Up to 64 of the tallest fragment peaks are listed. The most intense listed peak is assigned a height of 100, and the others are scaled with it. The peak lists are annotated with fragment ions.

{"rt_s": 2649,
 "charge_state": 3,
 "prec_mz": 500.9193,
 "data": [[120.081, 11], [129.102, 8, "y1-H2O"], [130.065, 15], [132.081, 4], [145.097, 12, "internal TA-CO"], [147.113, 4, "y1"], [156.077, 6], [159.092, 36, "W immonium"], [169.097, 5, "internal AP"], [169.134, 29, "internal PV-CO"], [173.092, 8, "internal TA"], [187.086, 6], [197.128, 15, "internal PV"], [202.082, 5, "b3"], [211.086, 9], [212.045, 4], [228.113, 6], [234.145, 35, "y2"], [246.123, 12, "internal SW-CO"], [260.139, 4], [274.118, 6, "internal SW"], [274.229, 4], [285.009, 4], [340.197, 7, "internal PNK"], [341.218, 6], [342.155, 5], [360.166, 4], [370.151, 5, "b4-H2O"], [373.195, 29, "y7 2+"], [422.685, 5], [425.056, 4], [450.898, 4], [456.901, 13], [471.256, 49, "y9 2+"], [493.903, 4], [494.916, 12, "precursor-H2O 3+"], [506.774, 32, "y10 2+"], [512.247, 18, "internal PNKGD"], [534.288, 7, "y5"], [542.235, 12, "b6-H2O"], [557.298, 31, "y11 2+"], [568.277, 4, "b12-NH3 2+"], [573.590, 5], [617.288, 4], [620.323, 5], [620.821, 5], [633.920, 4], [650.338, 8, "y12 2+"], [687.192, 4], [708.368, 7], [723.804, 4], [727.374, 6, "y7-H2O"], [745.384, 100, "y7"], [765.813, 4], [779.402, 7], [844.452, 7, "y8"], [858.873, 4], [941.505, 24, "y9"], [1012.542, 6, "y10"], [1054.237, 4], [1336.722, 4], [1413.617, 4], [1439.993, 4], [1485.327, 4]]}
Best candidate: GGSWTAPVPNKGDSK
Certainty: 99%
Mods: none
Error: -0.5 ppm
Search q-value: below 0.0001
Source protein: eIF-4F 25 kDa subunit (CHLRE_03g199900v5, A8IXR5)
Position in protein: 97-111
Taxon: Chlamydomonas reinhardtii

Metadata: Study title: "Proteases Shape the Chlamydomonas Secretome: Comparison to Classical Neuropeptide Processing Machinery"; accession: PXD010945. In terms of species, the sample is from Chlamydomonas reinhardtii. Conditions of this sample: material: soluble secretome of mating gametes; extract: SDS-PAGE gel slice, tryptic digest. Protease for the digest: trypsin. Acquisition was done on Orbitrap Fusion.